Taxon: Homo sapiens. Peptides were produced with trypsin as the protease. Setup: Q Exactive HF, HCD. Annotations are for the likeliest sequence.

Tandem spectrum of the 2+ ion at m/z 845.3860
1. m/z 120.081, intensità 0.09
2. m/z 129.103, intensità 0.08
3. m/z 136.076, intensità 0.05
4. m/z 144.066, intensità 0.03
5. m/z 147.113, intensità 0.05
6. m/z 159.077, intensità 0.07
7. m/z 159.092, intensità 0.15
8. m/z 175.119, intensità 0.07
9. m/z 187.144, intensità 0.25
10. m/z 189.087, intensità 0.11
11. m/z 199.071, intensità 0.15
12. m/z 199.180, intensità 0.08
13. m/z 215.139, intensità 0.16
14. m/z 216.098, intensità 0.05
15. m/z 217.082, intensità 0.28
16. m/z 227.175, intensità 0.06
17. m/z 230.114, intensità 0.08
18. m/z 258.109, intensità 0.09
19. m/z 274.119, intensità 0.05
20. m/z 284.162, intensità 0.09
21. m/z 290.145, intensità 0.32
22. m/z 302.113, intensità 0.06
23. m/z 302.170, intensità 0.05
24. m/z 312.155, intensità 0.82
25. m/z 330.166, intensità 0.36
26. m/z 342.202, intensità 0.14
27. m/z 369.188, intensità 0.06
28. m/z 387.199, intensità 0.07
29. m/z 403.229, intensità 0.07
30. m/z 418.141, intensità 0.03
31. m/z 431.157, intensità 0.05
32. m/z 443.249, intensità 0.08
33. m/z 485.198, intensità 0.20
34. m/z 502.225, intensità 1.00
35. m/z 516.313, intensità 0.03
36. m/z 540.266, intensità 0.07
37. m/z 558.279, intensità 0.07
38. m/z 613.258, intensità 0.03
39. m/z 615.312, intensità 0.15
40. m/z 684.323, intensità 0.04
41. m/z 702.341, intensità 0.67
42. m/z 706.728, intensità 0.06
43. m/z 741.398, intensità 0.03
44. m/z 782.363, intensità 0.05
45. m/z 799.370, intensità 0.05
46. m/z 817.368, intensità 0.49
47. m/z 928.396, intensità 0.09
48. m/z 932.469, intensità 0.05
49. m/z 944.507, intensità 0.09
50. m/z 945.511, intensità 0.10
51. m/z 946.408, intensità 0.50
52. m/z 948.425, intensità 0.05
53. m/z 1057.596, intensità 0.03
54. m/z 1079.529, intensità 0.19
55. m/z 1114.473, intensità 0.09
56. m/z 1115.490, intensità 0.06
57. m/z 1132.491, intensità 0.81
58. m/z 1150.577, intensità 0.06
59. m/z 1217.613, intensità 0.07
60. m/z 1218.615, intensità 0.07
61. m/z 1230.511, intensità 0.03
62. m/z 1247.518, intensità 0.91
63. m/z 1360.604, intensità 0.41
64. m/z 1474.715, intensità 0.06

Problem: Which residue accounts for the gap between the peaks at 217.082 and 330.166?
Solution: Gap 113.084: leucine or isoleucine (L/I), residue mass 113.084.

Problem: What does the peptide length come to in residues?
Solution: 14 residues in total.

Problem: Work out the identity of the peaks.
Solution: y2 +RD (290.145), y4 +PD (502.225), y5 +L (615.312), y6 +S (702.341), y7 +D (817.368), y8 +E (946.408), y9 +W (1132.491), y10 +D (1247.518), y11 +L (1360.604), b2 +DT (217.082), b3 +I (330.166), b4 +L (443.249), b5 +D (558.279), y4-NH3 (485.198), y8-H2O (928.396), y9-H2O (1114.473), b2-H2O (199.071), b3-H2O (312.155), b5-H2O (540.266), a2 (189.087), a3 (302.170), int. TI-CO (187.144), int. IL-CO (199.180), int. TI (215.139), int. IL (227.175), int. DW-CO (274.119), int. DW (302.113), int. ILD (342.202), int. PDR (369.188), int. DWE (431.157), imm(W) (159.092)

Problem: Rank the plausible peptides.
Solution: {"DTILDWEDSLPDRD": 0.99}